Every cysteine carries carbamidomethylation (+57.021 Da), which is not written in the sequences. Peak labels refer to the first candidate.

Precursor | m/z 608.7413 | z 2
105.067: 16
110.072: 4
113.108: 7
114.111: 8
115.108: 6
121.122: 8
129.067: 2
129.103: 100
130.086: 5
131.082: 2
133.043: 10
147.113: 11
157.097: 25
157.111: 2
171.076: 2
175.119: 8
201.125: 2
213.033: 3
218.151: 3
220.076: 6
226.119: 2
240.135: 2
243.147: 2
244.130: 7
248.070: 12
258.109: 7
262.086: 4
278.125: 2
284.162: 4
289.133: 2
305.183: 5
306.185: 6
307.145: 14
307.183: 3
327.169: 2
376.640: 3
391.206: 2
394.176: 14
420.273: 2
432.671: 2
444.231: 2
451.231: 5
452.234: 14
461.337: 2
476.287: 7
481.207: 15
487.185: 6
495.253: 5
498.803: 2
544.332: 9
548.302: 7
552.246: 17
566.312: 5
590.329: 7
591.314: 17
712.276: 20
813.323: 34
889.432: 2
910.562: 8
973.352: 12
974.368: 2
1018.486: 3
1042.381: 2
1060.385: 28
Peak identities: 129.10 (a2), 130.09 (y1-NH3), 133.04 (immonium C(cam)), 147.11 (y1), 157.10 (b2), 220.08 (internal SC-CO), 226.12 (b3-H2O), 244.13 (b3), 248.07 (internal SC), 262.09 (internal CT), 289.13 (y2-H2O), 307.15 (y2), 394.18 (y3), 481.21 (y4), 487.19 (y8^2+), 552.25 (y5), 712.28 (y6), 813.32 (y7), 973.35 (y8), 1042.38 (y9-H2O), 1060.39 (y9)
Top candidate: GVSCTCASSCK 99%
Chemical formula: C44H77N15O19S3; Intensity explained: 62%; Bonds covered: 9 of 10; Taxon: Homo sapiens; Order taken from the database: G1-V2

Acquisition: organism=Homo sapiens. The sample: material: liver tissue; method: LC-MS/MS, Q Exactive HF. The experiment used HCD for fragmentation.